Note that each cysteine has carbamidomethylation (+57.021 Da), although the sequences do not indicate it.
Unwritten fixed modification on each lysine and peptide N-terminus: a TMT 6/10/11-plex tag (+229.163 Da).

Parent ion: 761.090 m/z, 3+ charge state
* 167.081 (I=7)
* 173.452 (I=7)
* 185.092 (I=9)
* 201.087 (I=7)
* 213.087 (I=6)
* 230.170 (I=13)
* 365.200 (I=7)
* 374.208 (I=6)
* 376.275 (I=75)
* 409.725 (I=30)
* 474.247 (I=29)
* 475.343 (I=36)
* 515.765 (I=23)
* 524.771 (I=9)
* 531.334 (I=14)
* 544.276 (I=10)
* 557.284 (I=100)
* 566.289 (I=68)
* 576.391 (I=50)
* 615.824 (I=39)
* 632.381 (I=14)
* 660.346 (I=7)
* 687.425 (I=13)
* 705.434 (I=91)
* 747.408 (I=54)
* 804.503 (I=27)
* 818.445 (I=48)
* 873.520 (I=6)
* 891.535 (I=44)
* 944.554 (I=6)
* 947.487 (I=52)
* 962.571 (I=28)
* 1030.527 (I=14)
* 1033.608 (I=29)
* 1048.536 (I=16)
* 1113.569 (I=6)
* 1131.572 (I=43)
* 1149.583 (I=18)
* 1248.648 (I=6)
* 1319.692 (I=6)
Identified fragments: 376.275 (y1), 475.343 (y2), 576.391 (y3), 705.434 (y4), 804.503 (y5), 891.535 (y6), 962.571 (y7), 1033.608 (y8), 531.334 (b3), 632.381 (b4), 747.408 (b5), 818.445 (b6), 947.487 (b7), 1048.536 (b8), 1149.583 (b9), 1248.648 (b10), 1319.692 (b11), 687.425 (y4-H2O), 873.520 (y6-H2O), 944.554 (y7-H2O), 1030.527 (b8-H2O), 1131.572 (b9-H2O), 201.087 (internal AE), 230.170 (cleaved tag)
Match: STLTDAETTVAASVETVK
Conf.: 99%
Molecular formula: C92[13C]8H171N21[15N]2O36 | Monoisotopic mass: 2280.2466 Da | Intensity explained: 66% | Bonds covered: 15 of 17 | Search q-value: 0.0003 | Precursor neutral mass: 2280.248 Da

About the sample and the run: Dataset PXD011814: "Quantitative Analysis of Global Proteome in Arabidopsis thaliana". Species of origin: Arabidopsis thaliana. Digestion protease: trypsin. The instrument was Q Exactive, and the fragmentation method was HCD.